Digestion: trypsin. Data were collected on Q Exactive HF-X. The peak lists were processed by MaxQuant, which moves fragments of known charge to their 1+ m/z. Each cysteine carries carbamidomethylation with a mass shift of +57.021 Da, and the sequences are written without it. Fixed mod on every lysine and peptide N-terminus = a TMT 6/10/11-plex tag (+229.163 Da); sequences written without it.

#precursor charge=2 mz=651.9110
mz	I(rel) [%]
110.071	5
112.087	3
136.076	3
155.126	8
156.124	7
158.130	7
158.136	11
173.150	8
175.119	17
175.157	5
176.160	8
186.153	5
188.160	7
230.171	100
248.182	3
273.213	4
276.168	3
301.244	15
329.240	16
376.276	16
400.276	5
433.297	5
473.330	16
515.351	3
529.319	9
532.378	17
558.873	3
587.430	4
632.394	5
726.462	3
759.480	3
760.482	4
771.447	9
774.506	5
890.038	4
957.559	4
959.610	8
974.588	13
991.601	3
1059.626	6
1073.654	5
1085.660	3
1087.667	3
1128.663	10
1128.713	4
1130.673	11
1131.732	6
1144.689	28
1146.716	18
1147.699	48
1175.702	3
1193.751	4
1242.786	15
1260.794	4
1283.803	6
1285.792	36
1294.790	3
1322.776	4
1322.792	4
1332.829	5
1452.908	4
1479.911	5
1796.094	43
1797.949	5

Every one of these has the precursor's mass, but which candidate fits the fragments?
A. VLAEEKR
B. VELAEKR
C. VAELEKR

C
Matching b and y ions: 6 for A, 6 for B and 9 for C.

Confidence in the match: highly likely
Annotation:
230.17: tag ion
532.38: y2
175.12: y1
329.24: b1
301.24: a1
974.59: y6
529.32: b3
771.45: b5
774.51: y4
400.28: b2
957.56: y6-NH3
1128.71: b6
515.35: y2-NH3
112.09: Imm-R-NH3